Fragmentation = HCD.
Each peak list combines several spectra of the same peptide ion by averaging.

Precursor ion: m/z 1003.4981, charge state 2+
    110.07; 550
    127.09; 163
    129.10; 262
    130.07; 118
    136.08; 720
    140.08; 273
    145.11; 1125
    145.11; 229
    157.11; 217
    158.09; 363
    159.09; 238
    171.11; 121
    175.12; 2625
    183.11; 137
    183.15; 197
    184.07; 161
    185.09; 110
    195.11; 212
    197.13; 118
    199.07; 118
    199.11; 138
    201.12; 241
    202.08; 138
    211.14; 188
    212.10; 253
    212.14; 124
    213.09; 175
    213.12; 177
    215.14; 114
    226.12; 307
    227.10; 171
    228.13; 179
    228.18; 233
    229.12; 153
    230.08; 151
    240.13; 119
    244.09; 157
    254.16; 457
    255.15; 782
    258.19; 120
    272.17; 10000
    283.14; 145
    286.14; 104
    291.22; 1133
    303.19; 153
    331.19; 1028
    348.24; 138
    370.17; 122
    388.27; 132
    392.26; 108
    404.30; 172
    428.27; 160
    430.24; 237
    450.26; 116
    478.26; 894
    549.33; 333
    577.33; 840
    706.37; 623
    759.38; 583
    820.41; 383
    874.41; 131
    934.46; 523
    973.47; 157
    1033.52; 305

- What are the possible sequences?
  [+144.1021]-WFVENNVVDSWVDPR
Match confidence: 0.99

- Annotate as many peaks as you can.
  145.11: intact tag; 157.11: y1-H2O; 158.09: y1-NH3; 159.09: W immonium; 175.12: y1; 185.09: DP-CO internal; 201.12: VE-CO internal; 213.09: DP internal; 229.12: VE internal; 244.09: EN internal; 254.16: y2-H2O; 255.15: y2-NH3; 272.17: y2; 303.19: a1; 331.19: b1; 370.17: y3-NH3; 450.26: a2; 478.26: b2; 549.33: a3; 577.33: b3; 706.37: b4; 759.38: y6; 820.41: b5; 874.41: y7; 934.46: b6; 973.47: y8; 1033.52: b7

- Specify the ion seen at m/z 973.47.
  mz=973.47; ion=y8; description=the last 8 residues (VDSWVDPR), charge 1+

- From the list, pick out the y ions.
  y1, y2, y6, y7 and y8.

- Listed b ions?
  b1, b2, b3, b4, b5, b6 and b7.